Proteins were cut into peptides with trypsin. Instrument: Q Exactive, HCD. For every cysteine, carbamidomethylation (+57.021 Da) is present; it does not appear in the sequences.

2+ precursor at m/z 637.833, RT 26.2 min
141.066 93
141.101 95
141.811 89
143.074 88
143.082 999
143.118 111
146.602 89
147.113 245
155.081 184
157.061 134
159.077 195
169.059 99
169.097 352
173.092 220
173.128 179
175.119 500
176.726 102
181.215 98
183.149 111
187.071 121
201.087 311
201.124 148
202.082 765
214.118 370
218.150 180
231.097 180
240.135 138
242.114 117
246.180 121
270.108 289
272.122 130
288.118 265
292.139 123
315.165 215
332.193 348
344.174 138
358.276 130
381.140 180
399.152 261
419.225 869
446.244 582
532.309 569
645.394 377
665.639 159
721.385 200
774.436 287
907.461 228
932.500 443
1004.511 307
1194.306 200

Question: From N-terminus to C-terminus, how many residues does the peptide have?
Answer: Peptide length = 13 residues.

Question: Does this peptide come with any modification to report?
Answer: Negative.

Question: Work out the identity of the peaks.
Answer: 143.082 = b2 | 419.225 = y4 | 532.309 = y5 | 932.500 = y9 | 645.394 = y6 | 214.118 = b3 | 332.193 = y3 | 270.108 = int. EGT-H2O | 774.436 = y7 | 288.118 = int. EGT | 147.113 = y1 | 315.165 = y3-NH3 | 218.150 = y2 | 201.124 = y2-NH3 | 272.122 = int. AAE

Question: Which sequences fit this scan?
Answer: AAAEGTEILSNAK
Confidence in the match: high

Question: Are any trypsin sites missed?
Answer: None were missed.

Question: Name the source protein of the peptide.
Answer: ABC transporter F family member 3 (MMYC01_208705, A0A175VU68), residues 56 to 68.

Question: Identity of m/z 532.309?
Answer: m/z 532.309 represents y5, namely the last 5 residues (LSNAK), charge 1+.